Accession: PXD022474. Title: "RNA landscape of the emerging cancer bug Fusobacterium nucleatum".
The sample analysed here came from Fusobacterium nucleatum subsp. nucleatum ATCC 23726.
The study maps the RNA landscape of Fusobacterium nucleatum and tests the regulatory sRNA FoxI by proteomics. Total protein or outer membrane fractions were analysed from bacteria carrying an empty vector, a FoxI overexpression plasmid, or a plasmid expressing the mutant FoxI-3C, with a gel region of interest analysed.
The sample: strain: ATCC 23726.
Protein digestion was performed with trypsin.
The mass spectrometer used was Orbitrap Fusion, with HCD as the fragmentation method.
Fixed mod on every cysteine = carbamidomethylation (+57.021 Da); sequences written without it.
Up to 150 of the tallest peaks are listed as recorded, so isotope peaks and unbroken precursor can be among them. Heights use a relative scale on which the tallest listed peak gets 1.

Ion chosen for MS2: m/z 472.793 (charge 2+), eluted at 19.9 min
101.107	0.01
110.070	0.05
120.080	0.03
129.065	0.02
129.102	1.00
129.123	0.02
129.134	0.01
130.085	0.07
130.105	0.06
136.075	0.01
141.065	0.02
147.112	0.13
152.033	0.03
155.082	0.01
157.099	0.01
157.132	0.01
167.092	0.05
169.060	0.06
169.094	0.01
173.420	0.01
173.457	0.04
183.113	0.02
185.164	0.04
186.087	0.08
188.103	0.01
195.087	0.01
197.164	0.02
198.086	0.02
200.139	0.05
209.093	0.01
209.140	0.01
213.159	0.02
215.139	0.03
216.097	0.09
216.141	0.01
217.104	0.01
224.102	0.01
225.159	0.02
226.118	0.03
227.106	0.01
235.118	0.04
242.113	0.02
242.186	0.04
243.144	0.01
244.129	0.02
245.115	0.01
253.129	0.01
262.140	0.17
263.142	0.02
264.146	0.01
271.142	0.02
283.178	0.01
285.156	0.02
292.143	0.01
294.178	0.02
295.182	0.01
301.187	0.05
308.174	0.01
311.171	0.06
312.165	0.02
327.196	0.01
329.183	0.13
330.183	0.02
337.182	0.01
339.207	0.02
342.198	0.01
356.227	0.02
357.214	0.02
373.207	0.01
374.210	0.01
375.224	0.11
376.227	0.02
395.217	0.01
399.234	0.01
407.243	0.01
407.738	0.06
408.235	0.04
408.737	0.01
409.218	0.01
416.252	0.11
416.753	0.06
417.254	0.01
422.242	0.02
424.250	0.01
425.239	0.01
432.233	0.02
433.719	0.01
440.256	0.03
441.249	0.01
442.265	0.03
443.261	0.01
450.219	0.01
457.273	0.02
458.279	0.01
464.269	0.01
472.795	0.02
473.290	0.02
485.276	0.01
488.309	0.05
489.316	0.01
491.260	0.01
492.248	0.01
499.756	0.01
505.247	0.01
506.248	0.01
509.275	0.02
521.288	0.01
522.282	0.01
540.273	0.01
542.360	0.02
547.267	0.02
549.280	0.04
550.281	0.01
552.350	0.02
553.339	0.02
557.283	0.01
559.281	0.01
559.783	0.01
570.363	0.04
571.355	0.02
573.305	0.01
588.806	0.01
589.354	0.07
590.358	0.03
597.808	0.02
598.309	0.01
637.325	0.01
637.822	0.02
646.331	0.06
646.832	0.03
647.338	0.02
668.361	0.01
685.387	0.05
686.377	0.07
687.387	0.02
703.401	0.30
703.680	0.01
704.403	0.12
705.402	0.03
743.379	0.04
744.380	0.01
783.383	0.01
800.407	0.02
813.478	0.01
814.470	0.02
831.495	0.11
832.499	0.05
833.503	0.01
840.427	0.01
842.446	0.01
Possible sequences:
#1 IKNTLIDK, confident
Modified residues: none
Calculated mass: 943.5702 Da
Intensity explained: 62%
Cleavages seen: 7 of 7
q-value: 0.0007
Protein: Glucose-1-phosphate adenylyltransferase (glgC, Q8RF63)
Order not fixed by the main ion series: none
Fragment annotation: 129.102 y1-H2O; 703.401 y6; 262.140 y2; 147.112 y1; 329.183 internal NTL; 704.403 y6 iso1; 831.495 y7; 375.224 y3; 416.252 y7 2+; 686.377 y6-NH3; 130.085 y1-NH3; 589.354 y5; 407.738 y7-NH3 2+; 311.171 internal NTL-H2O; 416.753 y7 2+ iso1; 488.309 y4; 685.387 y6-H2O; 832.499 y7 iso1; 242.186 b2; 570.363 b5; 442.265 internal NTLI; 440.256 b4-NH3; 705.402 y6 iso2; 590.358 y5 iso1; 357.214 y3-H2O; 376.227 y3 iso1; 457.273 b4; 687.387 y6-NH3 iso1; 553.339 b5-NH3; 356.227 b3; 330.183 internal NTL iso1; 571.355 y5-H2O; 244.129 y2-H2O; 263.142 y2 iso1; 552.350 b5-H2O; 472.795 prec 2+; 814.470 y7-NH3; 339.207 b3-NH3; 225.159 b2-NH3; 245.115 y2-NH3; 813.478 y7-H2O; 833.503 y7 iso2; 417.254 y7 2+ iso2; 101.107 imm. K; 407.243 y7-H2O 2+; 489.316 y4 iso1; 458.279 b4 iso1